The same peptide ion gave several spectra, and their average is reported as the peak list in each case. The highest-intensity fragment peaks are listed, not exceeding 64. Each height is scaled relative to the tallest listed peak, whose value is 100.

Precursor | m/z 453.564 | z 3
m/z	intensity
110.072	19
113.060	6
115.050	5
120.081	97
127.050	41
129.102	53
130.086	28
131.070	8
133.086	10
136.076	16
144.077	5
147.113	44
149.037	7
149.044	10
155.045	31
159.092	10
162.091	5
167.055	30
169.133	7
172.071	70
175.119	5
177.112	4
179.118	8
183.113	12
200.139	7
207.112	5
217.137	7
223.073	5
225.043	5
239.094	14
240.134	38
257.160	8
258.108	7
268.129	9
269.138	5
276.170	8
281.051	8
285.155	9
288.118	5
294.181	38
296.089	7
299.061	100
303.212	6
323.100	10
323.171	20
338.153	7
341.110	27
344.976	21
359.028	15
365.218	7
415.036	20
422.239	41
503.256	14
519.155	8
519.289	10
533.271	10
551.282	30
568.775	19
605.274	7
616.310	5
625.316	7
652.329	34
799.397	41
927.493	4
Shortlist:
  GNIM(ox)KFTEGAFK [99%]
Modified residues: oxidation on M4
Elemental formula: C61H95N15O18S
Calculated monoisotopic mass: 1357.6700 Da
Bonds covered: 10 of 11
Organism: Escherichia coli
Residues whose order the peaks leave open: G1-N2
Explained peaks: imm. F at 120.081, y1-H2O at 129.102, y1-NH3 at 130.086, a2 at 144.077, y1 at 147.113, b2-NH3 at 155.045, b2 at 172.071, y3²⁺ at 183.113, a3 at 257.160, internal-EGA at 258.108, b3-NH3 at 268.129, y2-H2O at 276.170, b3 at 285.155, internal-TEG at 288.118, y2 at 294.181, y3 at 365.218, y4 at 422.239, y5 at 551.282, y6 at 652.329, y7 at 799.397, y8 at 927.493

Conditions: Derived from Escherichia coli. Fragmentation mode: HCD.